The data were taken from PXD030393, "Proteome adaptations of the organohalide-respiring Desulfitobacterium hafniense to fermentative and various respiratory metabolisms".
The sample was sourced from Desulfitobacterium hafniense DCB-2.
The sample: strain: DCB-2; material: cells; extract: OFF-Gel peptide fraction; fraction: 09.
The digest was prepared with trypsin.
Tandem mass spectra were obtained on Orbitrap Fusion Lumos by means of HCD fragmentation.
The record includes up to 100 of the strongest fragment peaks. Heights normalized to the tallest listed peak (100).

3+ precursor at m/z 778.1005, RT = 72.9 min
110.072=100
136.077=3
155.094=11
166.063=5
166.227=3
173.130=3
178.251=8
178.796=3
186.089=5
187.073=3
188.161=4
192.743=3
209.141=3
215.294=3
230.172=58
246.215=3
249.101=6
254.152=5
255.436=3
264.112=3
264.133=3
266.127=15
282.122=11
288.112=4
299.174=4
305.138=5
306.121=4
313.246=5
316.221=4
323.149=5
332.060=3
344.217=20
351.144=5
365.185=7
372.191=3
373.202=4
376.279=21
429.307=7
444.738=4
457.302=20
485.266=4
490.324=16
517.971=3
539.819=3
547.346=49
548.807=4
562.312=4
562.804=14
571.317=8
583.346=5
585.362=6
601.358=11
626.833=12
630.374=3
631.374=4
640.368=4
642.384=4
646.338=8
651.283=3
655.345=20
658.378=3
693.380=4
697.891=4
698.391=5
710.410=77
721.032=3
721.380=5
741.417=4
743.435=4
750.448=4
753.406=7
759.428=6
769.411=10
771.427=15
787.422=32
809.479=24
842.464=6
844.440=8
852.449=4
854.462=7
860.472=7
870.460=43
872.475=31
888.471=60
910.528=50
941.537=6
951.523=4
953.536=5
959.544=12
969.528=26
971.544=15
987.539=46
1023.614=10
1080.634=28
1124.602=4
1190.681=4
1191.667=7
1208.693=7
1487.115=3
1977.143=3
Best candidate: unassigned